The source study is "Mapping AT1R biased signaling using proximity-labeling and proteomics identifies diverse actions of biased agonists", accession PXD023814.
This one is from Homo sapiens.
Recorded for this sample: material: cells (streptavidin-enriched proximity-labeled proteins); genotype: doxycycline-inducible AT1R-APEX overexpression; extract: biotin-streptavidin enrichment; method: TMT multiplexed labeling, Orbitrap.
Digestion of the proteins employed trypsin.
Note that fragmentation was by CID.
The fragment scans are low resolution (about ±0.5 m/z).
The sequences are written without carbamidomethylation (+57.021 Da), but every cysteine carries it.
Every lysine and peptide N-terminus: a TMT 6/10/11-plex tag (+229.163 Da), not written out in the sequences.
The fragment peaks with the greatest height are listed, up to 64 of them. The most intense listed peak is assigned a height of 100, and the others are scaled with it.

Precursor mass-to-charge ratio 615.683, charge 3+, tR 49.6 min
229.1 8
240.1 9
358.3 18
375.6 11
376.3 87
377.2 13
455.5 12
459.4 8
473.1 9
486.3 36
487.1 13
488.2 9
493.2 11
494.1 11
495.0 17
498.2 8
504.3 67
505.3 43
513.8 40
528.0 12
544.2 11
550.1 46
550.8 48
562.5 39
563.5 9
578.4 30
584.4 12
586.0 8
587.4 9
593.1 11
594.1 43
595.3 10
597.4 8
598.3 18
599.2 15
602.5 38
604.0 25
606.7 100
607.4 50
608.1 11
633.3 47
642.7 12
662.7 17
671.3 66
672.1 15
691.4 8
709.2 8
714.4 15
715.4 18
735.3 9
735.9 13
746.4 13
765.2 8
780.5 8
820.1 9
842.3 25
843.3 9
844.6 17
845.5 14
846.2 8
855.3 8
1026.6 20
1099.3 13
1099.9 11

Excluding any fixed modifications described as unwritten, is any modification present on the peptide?
The answer is no.

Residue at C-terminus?
Lysine, symbol K.

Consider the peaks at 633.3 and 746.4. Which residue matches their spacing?
The residue mass of leucine or isoleucine (L/I) is 113.1, which matches the gap of 113.1.

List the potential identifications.
IEELQEQLEQK
Assignment confidence: firm

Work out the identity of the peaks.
{"y1": 376.3, "y1 iso1": 377.2, "b6++ or y2-H2O": 486.3, "y2": 504.3, "b7++": 550.8, "b8++": 606.7, "y3": 633.3, "b9++": 671.3, "b4": 714.4, "b10++": 735.9, "y4": 746.4}

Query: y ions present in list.
y1, y2, y3 and y4.